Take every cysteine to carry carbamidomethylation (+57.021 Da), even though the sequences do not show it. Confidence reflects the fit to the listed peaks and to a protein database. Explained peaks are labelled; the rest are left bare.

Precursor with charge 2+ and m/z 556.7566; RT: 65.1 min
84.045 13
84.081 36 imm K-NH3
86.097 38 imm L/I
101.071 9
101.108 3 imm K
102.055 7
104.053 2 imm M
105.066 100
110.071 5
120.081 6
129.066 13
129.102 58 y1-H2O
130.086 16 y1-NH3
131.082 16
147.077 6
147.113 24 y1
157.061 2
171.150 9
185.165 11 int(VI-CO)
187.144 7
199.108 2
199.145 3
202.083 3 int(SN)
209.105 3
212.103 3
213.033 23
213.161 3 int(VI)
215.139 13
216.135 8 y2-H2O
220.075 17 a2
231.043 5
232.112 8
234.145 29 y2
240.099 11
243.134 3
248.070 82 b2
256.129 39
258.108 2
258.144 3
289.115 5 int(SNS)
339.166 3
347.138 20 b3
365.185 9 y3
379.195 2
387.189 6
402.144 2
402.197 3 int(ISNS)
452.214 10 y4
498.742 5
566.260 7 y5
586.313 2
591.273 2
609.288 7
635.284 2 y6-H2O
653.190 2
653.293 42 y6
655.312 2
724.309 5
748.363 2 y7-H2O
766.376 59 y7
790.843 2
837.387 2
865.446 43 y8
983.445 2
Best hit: SCVISNSMSK
Est. probability: 99%
Modified residues: only the fixed ones; Theoretical neutral mass: 1111.5002 Da; Bond coverage: 8 of 9; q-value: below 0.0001; Residues the ladder does not order: S1-C2

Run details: The analysed material came from Caenorhabditis elegans. Experimental condition: material: whole animals, neuronal proteins labelled by TurboID; genotype: pan-neuronal pkc-1(A160E) gain of function; pan-neuronal TurboID; time: young adult; extract: streptavidin-enriched proteins, total peptides. The protease here was trypsin. The instrument in this experiment was Q Exactive HF; ions were fragmented by HCD.